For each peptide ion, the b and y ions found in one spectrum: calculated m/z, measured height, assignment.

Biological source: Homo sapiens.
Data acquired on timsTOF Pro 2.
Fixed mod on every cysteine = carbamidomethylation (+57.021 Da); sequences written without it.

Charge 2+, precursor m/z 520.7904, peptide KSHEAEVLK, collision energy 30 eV
260.20 32 y2+
353.19 43 b3+
359.27 62 y3+
482.24 39 b4+
488.31 49 y4+
553.27 26 b5+
559.34 55 y5+
682.32 70 b6+
688.39 33 y6+
781.38 100 b7+
825.45 51 y7+
894.47 38 b8+
912.48 8 y8+

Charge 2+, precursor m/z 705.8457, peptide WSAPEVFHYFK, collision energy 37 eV
274.12 53 b2+
294.18 64 y2+
457.24 14 y3+
594.30 99 y4+
741.37 74 y5+
840.44 13 y6+
969.48 85 y7+
1066.54 100 y8+
1137.57 13 y9+
1224.60 36 y10+
1264.58 58 b10+

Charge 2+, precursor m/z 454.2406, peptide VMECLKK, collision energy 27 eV
231.12 35 b2+
275.21 23 y2+
360.16 12 b3+
388.29 32 y3+
520.19 19 b4+
548.32 79 y4+
633.27 28 b5+
677.37 100 y5+
808.41 76 y6+

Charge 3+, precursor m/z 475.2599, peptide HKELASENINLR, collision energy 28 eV
254.65 22 b4++
258.17 12 y4++
266.16 20 b2+
288.20 36 y2+
395.20 15 b3+
402.25 100 y3+
423.23 26 y7++
508.29 10 b4+
515.33 30 y4+
579.32 43 b5+
629.37 53 y5+
666.36 5 b6+
758.42 11 y6+
845.45 31 y7+
909.44 10 b8+
916.48 25 y8+

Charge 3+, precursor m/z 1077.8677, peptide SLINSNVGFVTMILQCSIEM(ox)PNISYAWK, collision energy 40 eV
314.21 9 b3+
404.23 100 y3+
428.25 35 b4+
567.29 34 y4+
629.33 49 b6+
654.32 23 y5+
728.39 39 b7+
928.44 46 y15++
978.50 22 y8+
984.98 29 y16++
1031.55 25 b10+
1101.03 50 y18++
1125.54 26 y9+
1132.60 35 b11+
1252.60 45 y21++
1254.58 36 y10+
1302.14 8 y22++
1376.72 19 b13+
1454.70 31 y12+
1614.73 16 y13+

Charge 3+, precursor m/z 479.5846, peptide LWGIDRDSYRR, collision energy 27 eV
291.16 100 y4++
331.22 80 y2+
426.73 59 y6++
484.24 43 y7++
494.28 28 y3+
540.78 48 y8++
569.29 43 y9++
581.32 38 y4+
662.33 64 y10++
696.34 33 y5+
856.43 39 b7+

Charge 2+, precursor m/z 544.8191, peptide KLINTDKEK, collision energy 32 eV
355.27 32 b3+
404.25 100 y3+
469.31 77 b4+
519.28 45 y4+
570.36 57 b5+
620.33 78 y5+
734.37 12 y6+
813.48 43 b7+
847.45 29 y7+
942.53 13 b8+
960.54 24 y8+

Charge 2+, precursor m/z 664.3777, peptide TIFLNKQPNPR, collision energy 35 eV
362.21 22 b3+
483.27 100 y4+
589.33 36 b5+
611.33 68 y5+
717.43 22 b6+
739.42 34 y6+
845.49 9 b7+
853.46 36 y7+
966.55 32 y8+
1113.62 10 y9+

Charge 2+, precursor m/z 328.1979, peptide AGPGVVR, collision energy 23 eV
274.19 10 y2+
373.26 16 y3+
430.28 100 y4+
527.33 16 y5+
584.35 12 y6+

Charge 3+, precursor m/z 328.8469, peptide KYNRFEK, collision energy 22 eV
419.71 78 b6++
423.22 14 y3+
428.72 31 y6++
562.31 61 b4+
579.32 83 y4+
693.37 100 y5+

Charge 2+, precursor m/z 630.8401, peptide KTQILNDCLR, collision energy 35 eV
358.21 93 b3+
448.23 61 y3+
471.29 74 b4+
563.26 19 y4+
584.38 22 b5+
677.30 93 y5+
790.39 100 y6+
903.47 56 y7+
1031.53 83 y8+
1132.58 63 y9+